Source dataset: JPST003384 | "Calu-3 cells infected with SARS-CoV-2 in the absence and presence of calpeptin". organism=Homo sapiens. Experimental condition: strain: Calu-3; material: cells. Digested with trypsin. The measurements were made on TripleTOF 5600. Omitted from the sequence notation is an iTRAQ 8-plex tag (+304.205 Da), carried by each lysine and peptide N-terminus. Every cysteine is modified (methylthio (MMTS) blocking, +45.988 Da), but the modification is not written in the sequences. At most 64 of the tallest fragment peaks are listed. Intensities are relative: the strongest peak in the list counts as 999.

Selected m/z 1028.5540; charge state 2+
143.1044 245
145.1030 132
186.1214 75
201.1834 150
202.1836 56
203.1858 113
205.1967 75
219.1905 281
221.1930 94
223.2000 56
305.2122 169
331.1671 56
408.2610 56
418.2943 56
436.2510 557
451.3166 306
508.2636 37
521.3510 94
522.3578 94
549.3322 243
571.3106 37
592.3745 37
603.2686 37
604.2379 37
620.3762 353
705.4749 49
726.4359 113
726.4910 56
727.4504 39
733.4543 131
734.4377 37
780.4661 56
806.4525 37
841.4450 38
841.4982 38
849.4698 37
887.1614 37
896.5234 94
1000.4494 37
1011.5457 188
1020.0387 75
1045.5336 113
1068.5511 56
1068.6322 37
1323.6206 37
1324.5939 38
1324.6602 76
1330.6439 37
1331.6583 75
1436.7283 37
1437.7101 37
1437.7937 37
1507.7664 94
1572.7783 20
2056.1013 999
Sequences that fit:
1) MLAIYDGFDGFAK (confidence 99%)
Molecular formula: C82[13C]14H146N20[15N]2O25S; Calculated mass: 2055.0961 Da; Error: -1.3 ppm; Share of listed intensity explained: 60%; Bonds covered: 10 of 12; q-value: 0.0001; Species: Homo sapiens; Neutral mass: 2055.093 Da
Explained peaks: 451.3166 = y1, 522.3578 = y2, 726.4359 = y4, 1436.7283 = y10, 1507.7664 = y11, 436.2510 = b1, 549.3322 = b2, 620.3762 = b3, 733.4543 = b4, 896.5234 = b5, 1011.5457 = b6, 1068.5511 = b7, 1330.6439 = b9, 408.2610 = a1, 521.3510 = a2, 592.3745 = a3, 1020.0387 = prec-17^2+, 2056.1013 = prec, 305.2122 = intact tag